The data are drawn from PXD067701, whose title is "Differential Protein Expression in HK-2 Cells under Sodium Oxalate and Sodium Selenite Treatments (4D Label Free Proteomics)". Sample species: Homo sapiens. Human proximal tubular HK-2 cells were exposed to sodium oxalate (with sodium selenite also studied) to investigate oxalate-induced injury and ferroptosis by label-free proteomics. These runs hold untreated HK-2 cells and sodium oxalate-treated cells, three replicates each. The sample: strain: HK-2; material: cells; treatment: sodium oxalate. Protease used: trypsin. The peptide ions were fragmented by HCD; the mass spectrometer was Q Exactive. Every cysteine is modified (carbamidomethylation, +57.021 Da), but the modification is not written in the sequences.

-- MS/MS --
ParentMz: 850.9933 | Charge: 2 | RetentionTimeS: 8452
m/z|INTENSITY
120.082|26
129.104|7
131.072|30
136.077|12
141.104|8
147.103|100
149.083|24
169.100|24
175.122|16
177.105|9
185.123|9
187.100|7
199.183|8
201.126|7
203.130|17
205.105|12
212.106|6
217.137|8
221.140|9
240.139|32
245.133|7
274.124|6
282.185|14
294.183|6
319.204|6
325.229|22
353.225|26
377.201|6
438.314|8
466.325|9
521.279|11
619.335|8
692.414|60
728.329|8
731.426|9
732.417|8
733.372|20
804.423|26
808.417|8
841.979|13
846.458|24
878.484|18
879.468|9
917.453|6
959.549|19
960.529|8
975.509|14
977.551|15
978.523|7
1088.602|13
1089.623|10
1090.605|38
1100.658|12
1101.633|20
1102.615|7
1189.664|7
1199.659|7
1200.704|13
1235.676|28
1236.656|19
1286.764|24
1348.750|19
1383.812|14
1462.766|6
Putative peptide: APAIIFIDEIDAIATK, 99%
Modifications: none | Calculated mass: 1699.9396 Da | Precursor error: +19.0 ppm | Explained intensity: 26% | Bonds covered: 7 of 15 | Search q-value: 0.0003 | From protein: 26S proteasome regulatory subunit 6B (PSMC4, P43686) | Residues: 258-273 | Taxon: Homo sapiens | Measured neutral mass: 1699.972 Da | Peptide ends: one end was not made by the enzyme
Assignments: 319.204 is y3 | 975.509 is y9 | 1088.602 is y10 | 1235.676 is y11 | 1348.750 is y12 | 731.426 is y13(2+) | 169.100 is b2 | 240.139 is b3 | 353.225 is b4 | 129.104 is y1-H2O | 141.104 is a2 | 325.229 is a4 | 841.979 is prec-H2O(2+) | 282.185 is internal-PAI | 120.082 is imm(F)